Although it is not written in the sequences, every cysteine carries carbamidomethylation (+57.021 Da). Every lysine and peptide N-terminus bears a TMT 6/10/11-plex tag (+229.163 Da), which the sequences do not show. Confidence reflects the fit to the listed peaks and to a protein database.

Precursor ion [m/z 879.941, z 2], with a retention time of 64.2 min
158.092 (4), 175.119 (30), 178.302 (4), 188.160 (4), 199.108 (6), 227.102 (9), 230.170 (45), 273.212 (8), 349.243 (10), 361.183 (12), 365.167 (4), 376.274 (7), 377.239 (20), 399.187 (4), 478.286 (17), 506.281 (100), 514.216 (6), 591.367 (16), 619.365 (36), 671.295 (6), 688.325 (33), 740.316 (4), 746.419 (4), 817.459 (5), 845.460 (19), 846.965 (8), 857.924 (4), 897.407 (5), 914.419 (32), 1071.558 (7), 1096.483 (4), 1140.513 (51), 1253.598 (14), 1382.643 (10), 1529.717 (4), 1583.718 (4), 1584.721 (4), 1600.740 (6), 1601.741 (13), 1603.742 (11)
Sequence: FEIPEPEPTEADR - 99%
Mods: only the fixed ones; Monoisotopic mass: 1757.8675 Da; Intensity explained: 83%; Cleavages seen: 7 of 12; Neutral mass: 1757.867 Da; Stretches of unproven order: P4-E5, P6-E7, P8-E10, A11-D12
Assigned peaks: 158.092 = y(1)-17, 175.119 = y(1), 199.108 = int(PT), 227.102 = int(PE), 230.170 = cleaved tag, 349.243 = a(1), 361.183 = y(3), 377.239 = b(1), 399.187 = int(PTEA), 478.286 = a(2), 506.281 = b(2), 514.216 = int(PTEAD), 591.367 = a(3), 619.365 = b(3), 671.295 = y(6)-17, 688.325 = y(6), 845.460 = b(5), 914.419 = y(8), 1071.558 = b(7), 1140.513 = y(10), 1253.598 = y(11), 1382.643 = y(12)

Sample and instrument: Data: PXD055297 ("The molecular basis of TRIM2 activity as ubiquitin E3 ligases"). The study's record names Homo sapiens and Mus musculus. Experimental condition: method: TMT isobaric labelling, high pH reversed-phase fractionation, nanoLC-MS/MS DDA; fraction: fraction 7. Protease used: trypsin. MS/MS fragmentation: HCD.